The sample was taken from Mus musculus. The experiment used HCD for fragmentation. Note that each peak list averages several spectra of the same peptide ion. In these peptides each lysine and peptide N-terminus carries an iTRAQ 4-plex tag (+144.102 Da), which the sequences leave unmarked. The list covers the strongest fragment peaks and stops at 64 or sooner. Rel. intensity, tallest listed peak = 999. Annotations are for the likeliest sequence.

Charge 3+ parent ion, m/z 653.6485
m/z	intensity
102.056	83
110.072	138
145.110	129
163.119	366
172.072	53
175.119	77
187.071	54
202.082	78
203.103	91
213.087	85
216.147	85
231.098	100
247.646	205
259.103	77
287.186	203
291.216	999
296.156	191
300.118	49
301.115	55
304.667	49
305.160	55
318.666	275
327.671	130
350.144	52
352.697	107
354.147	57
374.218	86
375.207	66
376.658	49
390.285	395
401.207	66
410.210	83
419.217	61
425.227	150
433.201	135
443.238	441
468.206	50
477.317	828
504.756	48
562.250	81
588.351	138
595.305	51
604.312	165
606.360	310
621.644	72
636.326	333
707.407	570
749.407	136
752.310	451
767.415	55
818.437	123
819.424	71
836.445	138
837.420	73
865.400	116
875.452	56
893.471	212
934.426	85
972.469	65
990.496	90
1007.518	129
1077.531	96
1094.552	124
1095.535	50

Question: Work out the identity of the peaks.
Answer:
291.216	y1
390.285	y2
477.317	y3
606.360	y4
707.407	y5
836.445	y6
893.471	y7
1007.518	y8
1094.552	y9
604.312	y10^2
216.147	b1
287.186	b2
374.218	b3
752.310	b6
865.400	b7
588.351	y4-H2O
818.437	y6-H2O
819.424	y6-NH3
410.210	y6-NH3^2
875.452	y7-H2O
990.496	y8-NH3
1077.531	y9-NH3
595.305	y10-H2O^2
443.238	b4-H3PO4
767.415	b7-H3PO4
934.426	b8-H2O
172.072	int. NG
187.071	int. GE
202.082	int. SN
203.103	int. ET-CO
213.087	int. ET-H2O
231.098	int. ET
259.103	int. SNG
301.115	int. NGE
102.056	immonium E
145.110	whole tag

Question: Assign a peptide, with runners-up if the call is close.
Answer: {"AASS[Phospho]PNLSNGETESVK": "firm"}

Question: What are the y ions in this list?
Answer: y1, y2, y3, y4, y5, y6, y7, y8, y9 and y10.

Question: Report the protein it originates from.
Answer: Mitogen-activated protein kinase kinase kinase kinase 4 (Map4k4, P97820), residues 792 to 807.

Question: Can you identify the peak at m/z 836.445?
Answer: Peak at m/z 836.445, assigned y6: the last 6 residues (ETESVK), charge 1+.